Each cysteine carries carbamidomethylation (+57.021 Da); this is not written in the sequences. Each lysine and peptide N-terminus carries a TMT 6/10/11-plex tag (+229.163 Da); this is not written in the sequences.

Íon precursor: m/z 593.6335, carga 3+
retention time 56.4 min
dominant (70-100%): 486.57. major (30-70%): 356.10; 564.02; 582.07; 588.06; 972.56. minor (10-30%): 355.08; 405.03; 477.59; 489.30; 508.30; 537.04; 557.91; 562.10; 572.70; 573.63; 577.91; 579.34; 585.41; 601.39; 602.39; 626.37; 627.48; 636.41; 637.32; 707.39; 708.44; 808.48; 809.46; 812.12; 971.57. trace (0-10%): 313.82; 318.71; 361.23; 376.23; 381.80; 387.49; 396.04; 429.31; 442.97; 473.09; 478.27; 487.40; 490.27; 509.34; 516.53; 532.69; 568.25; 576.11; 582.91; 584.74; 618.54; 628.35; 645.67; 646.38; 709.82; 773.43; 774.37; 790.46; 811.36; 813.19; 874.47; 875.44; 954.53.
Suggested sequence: YN(+0.98)QATPTFHQWR
Confidence: high, 85%
Could also be: YNQ(+0.98)ATPTFHQWR (very low, 10%)
Too few site-determining ions to place the modification firmly.
Modified residues: deamidation on N2
Elemental formula: C79[13C]4H116N21[15N]O22
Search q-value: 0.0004
Species: Homo sapiens
Matched peaks, assuming the first:
361.23,y2
489.30,y3
626.37,y4
313.82,y4 2+
773.43,y5
387.49,y5 2+
874.47,y6
971.57,y7
486.57,y7 2+
537.04,y8 2+
508.30,b2
707.39,b4
808.48,b5
709.82,b10 2+
954.53,y7-NH3
627.48,y10-H2O 2+
790.46,b5-H2O
636.41,b3 or y10 2+
588.06,prec-H2O 3+
509.34,b2 iso1

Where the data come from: The sample originates from Homo sapiens. Sample details: run type: fraction series; strain: Jurkat; material: cells; health: T-cell acute lymphoblastic leukemia cell line; time: 4 hours; tmt channels: vehicle (DMSO) x3, ALV1 1 µM, ALV2 1 µM; fraction: 12. Cleaved with trypsin. MS instrument: Orbitrap Fusion Lumos | fragmentation: CID. Fragment masses are of low resolution, good to about 0.5 m/z.